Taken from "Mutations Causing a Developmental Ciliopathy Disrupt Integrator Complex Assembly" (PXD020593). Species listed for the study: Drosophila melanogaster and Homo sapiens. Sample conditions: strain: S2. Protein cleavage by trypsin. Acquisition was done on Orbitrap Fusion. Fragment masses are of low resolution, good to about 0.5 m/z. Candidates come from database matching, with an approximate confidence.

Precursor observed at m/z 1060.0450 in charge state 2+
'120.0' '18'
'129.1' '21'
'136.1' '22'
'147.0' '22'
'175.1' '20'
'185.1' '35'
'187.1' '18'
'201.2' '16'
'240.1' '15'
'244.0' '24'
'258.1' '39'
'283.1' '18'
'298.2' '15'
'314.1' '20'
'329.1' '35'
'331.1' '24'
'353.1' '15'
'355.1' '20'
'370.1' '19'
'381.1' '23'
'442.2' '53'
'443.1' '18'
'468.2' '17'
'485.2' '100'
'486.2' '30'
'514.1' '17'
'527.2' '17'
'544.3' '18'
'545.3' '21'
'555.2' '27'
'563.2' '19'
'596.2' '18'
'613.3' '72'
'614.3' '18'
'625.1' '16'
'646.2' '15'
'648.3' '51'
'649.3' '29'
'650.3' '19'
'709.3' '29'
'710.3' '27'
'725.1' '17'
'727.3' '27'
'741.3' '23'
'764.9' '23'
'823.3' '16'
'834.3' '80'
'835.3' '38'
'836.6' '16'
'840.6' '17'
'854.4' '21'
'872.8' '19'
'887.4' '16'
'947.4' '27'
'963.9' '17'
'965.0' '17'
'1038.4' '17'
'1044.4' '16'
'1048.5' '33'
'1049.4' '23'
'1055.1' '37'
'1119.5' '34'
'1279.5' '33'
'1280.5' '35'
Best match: IAEQIATLC[+57.0215]ATLGEYPNVR 99%
PTMs: carbamidomethylation on C9
Chemical formula: C92H151N25O30S
Monoisotopic mass: 2118.0779 Da
Mass error: -1.2 ppm
Share of listed intensity explained: 49%
Taxon: Drosophila melanogaster
Order not fixed by the main ion series: I1-A2, A6-T7, G13-E14, P16-V18
Ion assignments:
  136.1 imm Y
  175.1 y1
  185.1 b2
  314.1 b3
  370.1 y3-H2O
  442.2 b4
  443.1 b4 iso1
  468.2 y4-NH3
  485.2 y4
  486.2 y4 iso1
  527.2 a5
  555.2 b5
  648.3 y5
  649.3 y5 iso1
  709.3 b7-H2O
  727.3 b7
  823.3 b8-NH3
  834.3 y7
  835.3 y7 iso1
  840.6 b8
  947.4 y8
  1048.5 y9
  1049.4 y9 iso1
  1119.5 y10
  1279.5 y11